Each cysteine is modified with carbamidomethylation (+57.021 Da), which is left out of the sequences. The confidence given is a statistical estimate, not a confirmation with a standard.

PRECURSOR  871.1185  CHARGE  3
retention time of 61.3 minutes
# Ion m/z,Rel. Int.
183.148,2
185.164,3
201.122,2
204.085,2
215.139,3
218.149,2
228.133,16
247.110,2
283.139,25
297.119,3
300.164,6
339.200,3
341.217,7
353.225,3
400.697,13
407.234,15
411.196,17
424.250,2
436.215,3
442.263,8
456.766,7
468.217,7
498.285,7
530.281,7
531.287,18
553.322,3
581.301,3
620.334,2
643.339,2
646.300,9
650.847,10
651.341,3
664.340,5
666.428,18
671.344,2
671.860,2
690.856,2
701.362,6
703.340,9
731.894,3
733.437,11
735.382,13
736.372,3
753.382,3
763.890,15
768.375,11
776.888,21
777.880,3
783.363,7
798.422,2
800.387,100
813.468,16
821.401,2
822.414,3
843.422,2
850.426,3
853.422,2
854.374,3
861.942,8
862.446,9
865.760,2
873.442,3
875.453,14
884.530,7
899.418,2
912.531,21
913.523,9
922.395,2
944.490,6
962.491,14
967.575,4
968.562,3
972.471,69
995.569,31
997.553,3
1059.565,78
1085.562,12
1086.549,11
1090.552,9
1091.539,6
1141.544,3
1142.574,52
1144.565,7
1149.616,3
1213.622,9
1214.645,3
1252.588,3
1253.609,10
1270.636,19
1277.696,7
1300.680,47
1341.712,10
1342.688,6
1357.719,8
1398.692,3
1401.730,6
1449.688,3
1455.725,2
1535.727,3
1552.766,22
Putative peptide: RPVSLIM(ox)VM(ox)PGQQGLTAPGDNLER - high, 99%
Elemental formula: C110H187N33O36S2
Monoisotopic mass: 2610.3258 Da
Mass error: +3.0 ppm
Intensity explained: 69%
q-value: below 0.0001
Protein: Serpin domain-containing protein (A0A7M7QHV4)
Location: 2087-2110
Species: Nasonia vitripennis
Precursor neutral mass: 2610.334 Da
Labelled peaks: 201.122 internal SL; 215.139 internal LT; 228.133 internal NL; 247.110 internal M(ox)V; 283.139 internal PGQ; 353.225 b3; 400.697 y7^2+; 407.234 b7^2+; 411.196 internal PGQQ; 436.215 y8^2+; 456.766 b8^2+; 468.217 internal PGQQG; 530.281 b9^2+; 531.287 y4; 581.301 internal PGQQGL; 666.428 b6; 703.340 y6; 735.382 b13^2+; 763.890 b14^2+; 768.375 y15-NH3^2+; 776.888 y15^2+; 783.363 y7-NH3; 800.387 y7; 813.468 b7; 853.422 y8-H2O; 862.446 b16-NH3^2+; 884.530 a8; 912.531 b8; 972.471 y9; 995.569 b9-CH4SO; 1059.565 b9; 1085.562 y10; 1086.549 y20^2+; 1142.574 y11; 1253.609 y12-NH3; 1270.636 y12; 1277.696 b12-CH4SO; 1398.692 y13; 1455.725 y14; 1535.727 y15-NH3; 1552.766 y15

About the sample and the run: The sample comes from Nasonia vitripennis. Cleaved with trypsin. The instrument was Q Exactive HF.